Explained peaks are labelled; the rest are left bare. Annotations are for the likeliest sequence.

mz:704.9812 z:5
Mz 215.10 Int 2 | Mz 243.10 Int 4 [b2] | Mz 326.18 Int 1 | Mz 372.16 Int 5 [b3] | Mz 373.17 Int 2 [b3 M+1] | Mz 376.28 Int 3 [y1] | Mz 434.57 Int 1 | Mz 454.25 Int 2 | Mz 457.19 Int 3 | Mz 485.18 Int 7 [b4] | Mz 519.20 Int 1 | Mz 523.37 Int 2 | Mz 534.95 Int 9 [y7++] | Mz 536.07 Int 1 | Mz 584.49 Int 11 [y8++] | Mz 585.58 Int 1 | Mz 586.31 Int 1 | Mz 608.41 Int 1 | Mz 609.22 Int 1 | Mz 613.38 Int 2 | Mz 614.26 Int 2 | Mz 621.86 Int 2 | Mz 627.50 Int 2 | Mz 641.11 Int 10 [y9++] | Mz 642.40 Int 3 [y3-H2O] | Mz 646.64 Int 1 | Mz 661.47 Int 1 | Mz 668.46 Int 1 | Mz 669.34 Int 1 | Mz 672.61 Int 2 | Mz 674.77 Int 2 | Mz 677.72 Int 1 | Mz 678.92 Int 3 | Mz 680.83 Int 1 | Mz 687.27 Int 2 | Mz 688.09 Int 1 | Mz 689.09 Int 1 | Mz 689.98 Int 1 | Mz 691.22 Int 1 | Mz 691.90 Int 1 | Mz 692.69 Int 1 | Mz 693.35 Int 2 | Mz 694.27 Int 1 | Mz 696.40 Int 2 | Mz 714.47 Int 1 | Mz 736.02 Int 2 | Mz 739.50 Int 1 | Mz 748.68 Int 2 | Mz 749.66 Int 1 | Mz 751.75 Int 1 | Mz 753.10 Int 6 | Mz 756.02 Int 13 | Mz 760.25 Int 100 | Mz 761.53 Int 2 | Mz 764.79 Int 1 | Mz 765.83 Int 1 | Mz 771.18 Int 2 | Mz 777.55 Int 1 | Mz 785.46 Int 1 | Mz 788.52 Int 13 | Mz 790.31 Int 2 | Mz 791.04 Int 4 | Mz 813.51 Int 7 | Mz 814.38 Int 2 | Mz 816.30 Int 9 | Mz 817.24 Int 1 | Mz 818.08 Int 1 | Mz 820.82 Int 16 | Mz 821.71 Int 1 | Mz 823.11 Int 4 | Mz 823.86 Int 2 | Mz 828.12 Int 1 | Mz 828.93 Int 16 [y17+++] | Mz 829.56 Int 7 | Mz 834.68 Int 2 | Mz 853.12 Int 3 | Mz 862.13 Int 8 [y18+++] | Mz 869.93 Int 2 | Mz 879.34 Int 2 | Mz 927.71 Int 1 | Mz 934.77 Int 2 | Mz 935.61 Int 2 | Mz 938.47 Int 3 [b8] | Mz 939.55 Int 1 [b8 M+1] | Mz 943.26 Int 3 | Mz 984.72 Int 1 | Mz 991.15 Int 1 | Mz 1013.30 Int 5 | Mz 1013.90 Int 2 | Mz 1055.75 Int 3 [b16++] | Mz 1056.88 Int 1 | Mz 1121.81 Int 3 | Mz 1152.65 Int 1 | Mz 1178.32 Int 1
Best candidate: IEEIPLDQVDIDK[TMT6plex]ENEMLVTVAHFHK[TMT6plex]
Match confidence: near certain, 99%
Error: +0.2 ppm
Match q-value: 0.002
Precursor neutral mass: 3519.870 Da

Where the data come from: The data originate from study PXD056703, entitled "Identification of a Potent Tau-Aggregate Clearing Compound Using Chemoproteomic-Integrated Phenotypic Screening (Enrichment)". Origin (species): Homo sapiens. Chemoproteomic target identification for a tau-aggregate clearing compound: SH-SY5Y cells were treated with photoaffinity/alkyne probe compounds with or without excess competitor compound, and probe-labelled proteins were enriched and quantified by TMT multiplexing. The study aims to find the protein targets (e.g. ER thioredoxin-domain proteins) that mediate tau aggregate clearance. Experimental condition: strain: SH-SY5Y; material: cell lysate; extract: streptavidin enrichment of probe-labelled proteins. Enzymatic digestion was performed using trypsin. Instrument and fragmentation method: Orbitrap Fusion Lumos, CID. MS2 resolution: low (0.5 m/z tolerance).